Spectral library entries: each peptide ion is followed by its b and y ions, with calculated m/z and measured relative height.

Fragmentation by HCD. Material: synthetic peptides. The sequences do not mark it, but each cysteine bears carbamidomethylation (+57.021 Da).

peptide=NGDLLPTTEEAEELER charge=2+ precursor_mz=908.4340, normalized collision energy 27
172.072 6 b(2)
175.119 1 y(1)
287.099 21 b(3)
400.183 28 b(4)
513.267 12 b(5)
546.288 1 y(4)
652.304 10 y(11)²⁺
708.846 5 y(12)²⁺
746.368 2 y(6)
875.411 3 y(7)
1004.453 3 y(8)
1105.501 3 y(9)
1206.548 3 y(10)
1303.601 100 y(11)
1416.685 8 y(12)
1529.769 2 y(13)

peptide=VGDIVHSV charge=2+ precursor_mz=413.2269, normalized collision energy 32
118.086 12 y(1)
157.097 22 b(2)
205.118 9 y(2)
272.124 16 b(3)
342.177 100 y(3)
385.208 9 b(4)
441.246 18 y(4)
554.330 11 y(5)
669.357 14 y(6)
708.367 18 b(7)
726.378 59 y(7)

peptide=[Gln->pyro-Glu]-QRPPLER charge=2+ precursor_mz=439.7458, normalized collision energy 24
175.119 33 y(1)
268.140 100 b(2)
304.162 3 y(2)
306.179 34 y(5)²⁺
352.690 1 b(6)²⁺
365.193 2 b(3)
417.246 4 y(3)
514.298 7 y(4)
575.330 9 b(5)
611.351 90 y(5)
704.373 29 b(6)

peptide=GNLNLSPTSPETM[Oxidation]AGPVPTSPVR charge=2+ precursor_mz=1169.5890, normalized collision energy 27
172.072 4 b(2)
175.119 5 y(1)
285.156 5 b(3)
371.240 9 y(3)
399.199 9 b(4)
458.272 11 y(4)
512.283 19 b(5)
599.315 32 b(6)
656.373 100 y(6)
771.385 3 y(15)²⁺
797.415 3 b(8)
852.494 9 y(8)
870.435 35 y(17)²⁺
884.447 9 b(9)
909.515 17 y(9)
913.951 20 y(18)²⁺
970.493 4 y(19)²⁺
980.552 7 y(10)
1027.515 4 y(20)²⁺
1110.543 3 b(11)
1228.635 4 y(12)
1454.731 45 y(14)
1541.763 12 y(15)
1682.805 9 b(17)
1739.863 57 y(17)
1826.895 21 y(18)

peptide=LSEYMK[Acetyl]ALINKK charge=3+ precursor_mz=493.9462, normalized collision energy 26
147.113 2 y(1)
201.123 8 b(2)
389.251 4 y(3)
428.784 3 y(7)²⁺
494.305 12 y(8)²⁺
502.335 6 y(4)
575.836 25 y(9)²⁺
615.419 6 y(5)
640.358 40 y(10)²⁺
683.874 100 y(11)²⁺
686.456 11 y(6)
856.561 6 y(7)
865.412 2 b(7)
987.602 4 y(8)
1150.665 2 y(9)